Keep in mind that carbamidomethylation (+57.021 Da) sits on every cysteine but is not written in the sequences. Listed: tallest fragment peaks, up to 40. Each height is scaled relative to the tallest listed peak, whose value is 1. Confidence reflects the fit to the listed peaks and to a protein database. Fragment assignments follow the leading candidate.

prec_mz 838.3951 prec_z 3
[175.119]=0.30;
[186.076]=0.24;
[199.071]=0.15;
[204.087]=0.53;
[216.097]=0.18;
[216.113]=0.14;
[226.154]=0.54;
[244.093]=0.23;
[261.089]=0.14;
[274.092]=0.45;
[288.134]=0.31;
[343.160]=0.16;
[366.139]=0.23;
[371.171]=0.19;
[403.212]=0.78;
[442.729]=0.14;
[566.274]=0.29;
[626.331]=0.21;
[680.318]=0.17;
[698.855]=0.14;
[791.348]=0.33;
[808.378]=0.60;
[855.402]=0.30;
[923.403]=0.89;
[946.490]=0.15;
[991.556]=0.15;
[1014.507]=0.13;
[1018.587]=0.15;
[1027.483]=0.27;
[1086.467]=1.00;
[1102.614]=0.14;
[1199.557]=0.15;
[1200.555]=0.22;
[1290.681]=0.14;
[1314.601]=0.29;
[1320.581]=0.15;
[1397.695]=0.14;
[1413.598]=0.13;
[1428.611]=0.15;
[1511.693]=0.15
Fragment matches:
175.119,y1
216.097,int. DQ-28
226.154,int. PK
244.093,int. DQ
288.134,b2
343.160,int. NDL
371.171,b3-18
403.212,y3
566.274,y4
626.331,int. PKPTMA
680.318,y5
791.348,y6-17
808.378,y6
923.403,y7
1014.507,b9
1027.483,y17(2+)
1086.467,y8
1199.557,y9
1428.611,y11
Rank 1: WTTAPKPTMANDLYDQNYPMR
Confidence: firm, 99%
Modifications: none; Formula: C111H165N29O34S2; Theoretical neutral mass: 2512.1515 Da; Mass error: +4.8 ppm; Cleavages seen: 12 of 20; Observed mass: 2512.163 Da; Stretches of unproven order: W1-T2, T3-A4, P5-M9, N11-D12, P19-M20

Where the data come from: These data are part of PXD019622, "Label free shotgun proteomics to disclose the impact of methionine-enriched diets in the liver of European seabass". Organism: Dicentrarchus labrax. Conditions of this sample: material: liver; time: 85 days of feeding. Protein cleavage by trypsin. For these measurements the instrument was Q Exactive.